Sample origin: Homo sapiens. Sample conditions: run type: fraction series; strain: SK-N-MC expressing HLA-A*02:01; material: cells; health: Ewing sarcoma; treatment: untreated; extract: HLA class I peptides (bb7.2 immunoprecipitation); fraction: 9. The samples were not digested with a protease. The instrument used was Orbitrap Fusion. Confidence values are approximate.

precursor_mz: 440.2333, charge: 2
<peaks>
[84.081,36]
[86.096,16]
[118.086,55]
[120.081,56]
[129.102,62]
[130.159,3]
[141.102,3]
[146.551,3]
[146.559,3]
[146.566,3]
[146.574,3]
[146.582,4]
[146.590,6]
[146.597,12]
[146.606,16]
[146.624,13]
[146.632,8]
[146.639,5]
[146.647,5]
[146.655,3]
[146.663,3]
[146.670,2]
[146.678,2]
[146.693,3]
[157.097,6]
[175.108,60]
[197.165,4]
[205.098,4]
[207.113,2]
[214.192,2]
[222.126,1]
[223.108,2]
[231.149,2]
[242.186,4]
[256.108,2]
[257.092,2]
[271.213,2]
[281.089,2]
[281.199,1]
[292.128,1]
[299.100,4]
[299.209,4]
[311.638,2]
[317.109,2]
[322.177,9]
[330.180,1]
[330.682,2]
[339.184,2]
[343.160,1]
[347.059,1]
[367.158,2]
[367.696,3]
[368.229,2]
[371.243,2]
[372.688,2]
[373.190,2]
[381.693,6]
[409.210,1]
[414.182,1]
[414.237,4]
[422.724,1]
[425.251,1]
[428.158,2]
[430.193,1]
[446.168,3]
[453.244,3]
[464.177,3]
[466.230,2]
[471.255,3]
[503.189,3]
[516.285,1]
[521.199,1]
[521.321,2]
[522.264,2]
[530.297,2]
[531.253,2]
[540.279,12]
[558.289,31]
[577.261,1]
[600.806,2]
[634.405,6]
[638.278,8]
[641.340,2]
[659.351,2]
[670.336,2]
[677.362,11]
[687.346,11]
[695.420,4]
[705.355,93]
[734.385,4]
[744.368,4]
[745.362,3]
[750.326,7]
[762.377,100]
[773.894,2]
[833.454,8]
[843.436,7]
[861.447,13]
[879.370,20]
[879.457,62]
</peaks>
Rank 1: KLGDGSFGV
Confidence in the match: very high
Chemical formula: C39H62N10O13
Monoisotopic mass: 878.4498 Da
Error: +2.6 ppm
Intensity explained: 67%
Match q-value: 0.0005
Protein: Activated CDC42 kinase 1 (TNK2, Q07912)
Location: 131-139
Taxon: Homo sapiens
Order not fixed by the main ion series: K1-L2
Fragment annotation:
- y_1+, 118.086
- y_2+, 175.108
- y_3+, 322.177
- y_4+, 409.210
- y_5+, 466.230
- y_7+, 638.278
- b_2+, 242.186
- b_3+, 299.209
- b_4+, 414.237
- b_5+, 471.255
- b_6+, 558.289
- b_7+, 705.355
- b_8+, 762.377
- b_8++, 381.693
- y_2-H2O+, 157.097
- b_3-H2O+, 281.199
- b_5-H2O+, 453.244
- b_6-H2O+, 540.279
- b_7-H2O+, 687.346
- b_8-H2O+, 744.368
- b_8-H2O++, 372.688
- a_2+, 214.192
- a_3+, 271.213
- a_6+, 530.297
- a_7+, 677.362
- a_8+, 734.385
- p+, 879.457
- internal-FG, 205.098
- internal-GSF, 292.128
- internal-GDGS, 317.109
- internal-LGDG, 343.160
- K-NH3 immonium, 84.081
- L/I immonium, 86.096
- F immonium, 120.081